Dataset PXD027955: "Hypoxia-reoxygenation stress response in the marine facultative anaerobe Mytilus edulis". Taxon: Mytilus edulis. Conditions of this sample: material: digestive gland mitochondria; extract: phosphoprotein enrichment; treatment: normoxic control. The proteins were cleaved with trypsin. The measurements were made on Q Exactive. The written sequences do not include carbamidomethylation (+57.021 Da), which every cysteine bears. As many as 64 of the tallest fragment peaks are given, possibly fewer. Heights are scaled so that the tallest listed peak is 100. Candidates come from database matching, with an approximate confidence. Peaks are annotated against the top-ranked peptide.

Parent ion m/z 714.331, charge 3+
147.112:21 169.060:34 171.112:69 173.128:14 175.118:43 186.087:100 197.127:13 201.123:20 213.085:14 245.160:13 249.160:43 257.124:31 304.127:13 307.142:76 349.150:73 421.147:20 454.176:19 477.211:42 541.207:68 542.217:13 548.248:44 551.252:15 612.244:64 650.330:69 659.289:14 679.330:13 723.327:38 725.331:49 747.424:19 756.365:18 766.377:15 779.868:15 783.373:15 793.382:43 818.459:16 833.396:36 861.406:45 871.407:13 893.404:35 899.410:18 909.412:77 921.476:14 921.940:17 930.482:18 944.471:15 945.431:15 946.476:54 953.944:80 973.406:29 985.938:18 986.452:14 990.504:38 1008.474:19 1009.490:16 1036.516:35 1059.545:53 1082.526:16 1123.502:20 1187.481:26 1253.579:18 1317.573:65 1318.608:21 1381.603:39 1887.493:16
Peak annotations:
y17-64(2+) 953.944
b17-17(2+) 909.412
y2 307.142
internal GQY 349.150
b2 171.112
y4 541.207
y5 612.244
y6 725.331
y5-64 548.248
y4-64 477.211
y12 1381.603
y15(2+) 893.404
y8 973.406
y1 147.112
y10-64 1123.502
y3 454.176
y17(2+) 985.938
b14-18(2+) 756.365
Likeliest peptide: AVGQYIQGHDVTM[+15.9949]LASM[+15.9949]CK
ID confidence: 99%
Bonds covered: 10 of 18
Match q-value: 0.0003
Protein: AtuD (MEDL_7309, A0A8S3Q7W6)
Protein's organism: Mytilus edulis
Measured neutral mass: 2139.971 Da